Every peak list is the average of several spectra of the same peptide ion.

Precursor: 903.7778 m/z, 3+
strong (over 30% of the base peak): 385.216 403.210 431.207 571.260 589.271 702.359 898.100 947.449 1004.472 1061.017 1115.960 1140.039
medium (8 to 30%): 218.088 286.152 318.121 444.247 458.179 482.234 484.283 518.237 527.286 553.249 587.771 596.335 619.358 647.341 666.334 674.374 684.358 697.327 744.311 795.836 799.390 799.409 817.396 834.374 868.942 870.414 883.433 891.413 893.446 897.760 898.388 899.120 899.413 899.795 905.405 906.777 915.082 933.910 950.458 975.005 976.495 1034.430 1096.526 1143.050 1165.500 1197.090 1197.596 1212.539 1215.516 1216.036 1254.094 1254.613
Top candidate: TTDISAINLNTDLYGSHPVYMDLR (90%)
Mods: none
Molecular formula: C118H185N31O40S
Backbone bonds with an ion: 10 of 23
Assigned peaks: 697.327 (y(5)) | 893.446 (y(7)) | 587.771 (y(10)^2+) | 947.449 (y(16)^2+) | 1004.472 (y(17)^2+) | 1061.017 (y(18)^2+) | 1096.526 (y(19)^2+) | 1140.039 (y(20)^2+) | 1254.094 (y(22)^2+) | 318.121 (b(3)) | 431.207 (b(4)) | 518.237 (b(5)) | 589.271 (b(6)) | 702.359 (b(7)) | 385.216 (y(3)-18) | 571.260 (b(6)-18) | 684.358 (b(7)-18) | 799.390 (b(8)-17) | 403.210 (a(4)) | 897.760 (precursor-18^3+) | 898.100 (precursor-17^3+) | 1254.613 (y(22)^2+ M+1)

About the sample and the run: The analysed material came from Zea mays. MS/MS fragmentation: CID.